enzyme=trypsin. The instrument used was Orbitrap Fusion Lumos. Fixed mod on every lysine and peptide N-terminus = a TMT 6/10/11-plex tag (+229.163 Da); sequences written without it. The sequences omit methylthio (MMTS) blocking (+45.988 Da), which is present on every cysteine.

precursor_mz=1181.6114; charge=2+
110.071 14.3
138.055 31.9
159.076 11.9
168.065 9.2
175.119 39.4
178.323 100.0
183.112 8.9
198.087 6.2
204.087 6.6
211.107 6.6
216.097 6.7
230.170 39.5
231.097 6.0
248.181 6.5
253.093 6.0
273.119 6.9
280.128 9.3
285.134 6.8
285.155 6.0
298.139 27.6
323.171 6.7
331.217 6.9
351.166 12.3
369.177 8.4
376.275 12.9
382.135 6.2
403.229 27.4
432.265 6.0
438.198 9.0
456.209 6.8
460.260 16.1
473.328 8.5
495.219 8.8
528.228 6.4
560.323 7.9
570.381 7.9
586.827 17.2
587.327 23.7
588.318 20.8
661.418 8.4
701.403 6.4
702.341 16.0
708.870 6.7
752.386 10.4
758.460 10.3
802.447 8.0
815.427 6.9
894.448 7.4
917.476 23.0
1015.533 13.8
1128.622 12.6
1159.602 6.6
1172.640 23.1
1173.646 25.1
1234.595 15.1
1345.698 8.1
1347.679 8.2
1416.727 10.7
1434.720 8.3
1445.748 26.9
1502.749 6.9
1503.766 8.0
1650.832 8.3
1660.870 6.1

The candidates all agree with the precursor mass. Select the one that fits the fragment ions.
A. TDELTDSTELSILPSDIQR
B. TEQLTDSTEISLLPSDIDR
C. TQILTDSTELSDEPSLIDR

Answer: B

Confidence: very high
Marked peaks:
175.119  y1
230.170  whole tag
273.119  y2-NH3
331.217  b1
403.229  y3
432.265  a2
460.260  b2
528.228  int. PSDID
560.323  a3
588.318  b3
701.403  b4
702.341  y6
802.447  b5
815.427  y7
917.476  b6
1015.533  y9
1128.622  y10
1234.595  b9
1347.679  b10
1434.720  b11
1445.748  y13
1660.870  b13